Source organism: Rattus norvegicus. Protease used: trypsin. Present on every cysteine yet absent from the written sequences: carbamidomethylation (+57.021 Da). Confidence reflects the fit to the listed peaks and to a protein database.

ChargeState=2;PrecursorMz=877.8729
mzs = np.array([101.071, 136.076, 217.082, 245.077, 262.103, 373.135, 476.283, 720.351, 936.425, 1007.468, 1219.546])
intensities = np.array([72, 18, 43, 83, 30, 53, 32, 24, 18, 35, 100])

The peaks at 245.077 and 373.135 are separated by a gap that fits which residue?
The residue matching the gap of 128.058 is glutamine (Q), residue mass 128.059.

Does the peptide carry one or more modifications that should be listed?
Negative.

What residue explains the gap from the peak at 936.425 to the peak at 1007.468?
With a residue mass of 71.037, alanine (A) matches the gap of 71.043.

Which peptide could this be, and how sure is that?
DEQYPDATDEDLTSR
Assignment confidence: 0.99
Could also be: -

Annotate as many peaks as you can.
imm Q (101.071), imm Y (136.076), a2+ (217.082), b2+ (245.077), b3+ (373.135), y4+ (476.283), y6+ (720.351), y8+ (936.425), y9+ (1007.468), y11+ (1219.546)

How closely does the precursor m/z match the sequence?
Calculated m/z: 877.8712; error: +1.9 ppm.